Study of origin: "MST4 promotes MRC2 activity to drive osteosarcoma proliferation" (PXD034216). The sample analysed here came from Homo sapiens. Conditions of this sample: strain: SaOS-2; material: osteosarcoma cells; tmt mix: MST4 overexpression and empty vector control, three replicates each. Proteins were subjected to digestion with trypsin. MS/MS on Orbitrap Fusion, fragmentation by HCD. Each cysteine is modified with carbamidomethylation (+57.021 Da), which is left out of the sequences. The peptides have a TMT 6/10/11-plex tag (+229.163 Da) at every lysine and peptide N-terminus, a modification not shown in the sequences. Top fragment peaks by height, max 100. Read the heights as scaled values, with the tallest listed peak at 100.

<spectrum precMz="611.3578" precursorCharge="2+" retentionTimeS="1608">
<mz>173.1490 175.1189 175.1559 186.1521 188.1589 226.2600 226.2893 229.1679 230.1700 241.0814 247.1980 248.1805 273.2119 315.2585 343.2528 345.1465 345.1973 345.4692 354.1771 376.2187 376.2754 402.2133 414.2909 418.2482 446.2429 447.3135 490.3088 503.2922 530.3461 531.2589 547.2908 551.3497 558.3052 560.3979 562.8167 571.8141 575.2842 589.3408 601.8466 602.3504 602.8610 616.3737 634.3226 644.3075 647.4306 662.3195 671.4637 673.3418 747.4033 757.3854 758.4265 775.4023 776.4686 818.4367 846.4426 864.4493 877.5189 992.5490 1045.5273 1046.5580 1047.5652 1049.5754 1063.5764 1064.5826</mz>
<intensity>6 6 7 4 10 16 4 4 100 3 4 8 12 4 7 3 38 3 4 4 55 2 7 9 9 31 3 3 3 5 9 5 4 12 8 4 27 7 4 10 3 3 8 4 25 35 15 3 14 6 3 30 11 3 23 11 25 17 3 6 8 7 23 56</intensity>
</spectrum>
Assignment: DTESLAK, probability 0.98
Modifications: only the fixed ones
Chemical formula: C47[13C]8H94N10[15N]2O18
Monoisotopic mass: 1220.7018 Da
Intensity explained: 60%
Neutral mass: 1220.701 Da
Residues whose order the peaks leave open: none
Fragment annotation: whole tag at 230.1700; y_1 at 376.2754; b_1 at 345.1973; b_4 at 662.3195; y_2 at 447.3135; b_5 at 775.4023; b_3 at 575.2842; y_6 at 877.5189; y_4 at 647.4306; b_6 at 846.4426; a_5 at 747.4033; y_3 at 560.3979; y_5 at 776.4686; prec-H2O 2+ at 602.3504; b_2 at 446.2429; a_3 at 547.2908; a_2 at 418.2482; a_4 at 634.3226; b_5-H2O at 757.3854; b_4-H2O at 644.3075